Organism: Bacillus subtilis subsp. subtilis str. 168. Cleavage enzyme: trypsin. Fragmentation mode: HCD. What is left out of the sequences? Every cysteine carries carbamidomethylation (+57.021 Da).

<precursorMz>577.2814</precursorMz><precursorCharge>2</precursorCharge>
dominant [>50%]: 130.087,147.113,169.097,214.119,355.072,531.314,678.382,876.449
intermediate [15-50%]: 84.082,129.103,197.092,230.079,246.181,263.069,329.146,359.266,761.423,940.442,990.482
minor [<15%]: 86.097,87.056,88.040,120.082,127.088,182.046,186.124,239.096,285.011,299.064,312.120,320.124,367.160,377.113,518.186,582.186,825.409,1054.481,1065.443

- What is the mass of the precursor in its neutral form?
  Neutral mass: 1152.548 Da; formula: (m/z − 1.00728) × 2.

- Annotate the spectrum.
  y1 +K 147.113
y2 +V 246.181
y3 +I 359.266
y5 +GD 531.314
y6 +F 678.382
y8 +DM(ox) 940.442
y9 +N 1054.481
b2 +VN 214.119
b3 +D 329.146
y1-H2O 129.103
y1-NH3 130.087
y7-CH4SO 761.423
y8-CH4SO 876.449
b2-NH3 197.092
b3-NH3 312.120
a2 186.124
internal-ND 230.079
internal-DM(ox) 263.069
internal-FGD 320.124
internal-NDM(ox) 377.113
imm. K-NH3 84.082
imm. L/I 86.097
imm. N 87.056
imm. D 88.040
imm. F 120.082

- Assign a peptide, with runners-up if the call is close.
  VNDM(ox)FGDIVK (prob. 99%)

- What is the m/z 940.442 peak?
  It is y8 at m/z 940.442: the last 8 residues (DMFGDIVK), charge 1+.

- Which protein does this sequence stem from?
  Pyruvate carboxylase (pyc, Q9KWU4), residues 865 to 874.